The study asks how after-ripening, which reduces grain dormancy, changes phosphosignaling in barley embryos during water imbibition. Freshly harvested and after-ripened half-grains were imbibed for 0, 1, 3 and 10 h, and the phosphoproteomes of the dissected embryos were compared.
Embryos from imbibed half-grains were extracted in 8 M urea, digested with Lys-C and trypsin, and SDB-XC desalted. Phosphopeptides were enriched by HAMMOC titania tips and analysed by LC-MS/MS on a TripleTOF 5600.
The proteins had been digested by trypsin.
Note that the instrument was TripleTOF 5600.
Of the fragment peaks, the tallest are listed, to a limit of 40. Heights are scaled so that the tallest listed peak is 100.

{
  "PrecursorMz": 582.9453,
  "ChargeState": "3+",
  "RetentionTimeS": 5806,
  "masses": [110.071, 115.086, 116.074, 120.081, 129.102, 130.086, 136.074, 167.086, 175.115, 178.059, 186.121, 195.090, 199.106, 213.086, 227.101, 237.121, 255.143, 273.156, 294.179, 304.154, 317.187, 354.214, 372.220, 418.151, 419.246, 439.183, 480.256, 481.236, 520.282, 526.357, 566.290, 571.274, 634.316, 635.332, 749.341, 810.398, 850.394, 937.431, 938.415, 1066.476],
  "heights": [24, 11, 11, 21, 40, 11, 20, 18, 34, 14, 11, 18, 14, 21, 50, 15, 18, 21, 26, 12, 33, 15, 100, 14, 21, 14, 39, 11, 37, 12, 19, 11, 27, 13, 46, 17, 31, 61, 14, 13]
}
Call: SGKVPDPESTDNPEFK (prob. 0.99)
Modified residues: none
Chemical formula: C75H115N19O29
Backbone bonds with an ion: 9 of 15
Peak labels:
immonium F	120.081
y(1)-H2O	129.102
y(1)-NH3	130.086
int(PE-CO)	199.106
int(PD)	213.086
int(PE)	227.101
b(3)-H2O	255.143
b(3)	273.156
y(2)	294.179
b(4)-H2O	354.214
b(4)	372.220
int(PDPE)	439.183
y(4)	520.282
b(6)-H2O	566.290
y(5)	634.316
y(6)	749.341
b(8)	810.398
y(7)	850.394
y(8)	937.431
y(9)	1066.476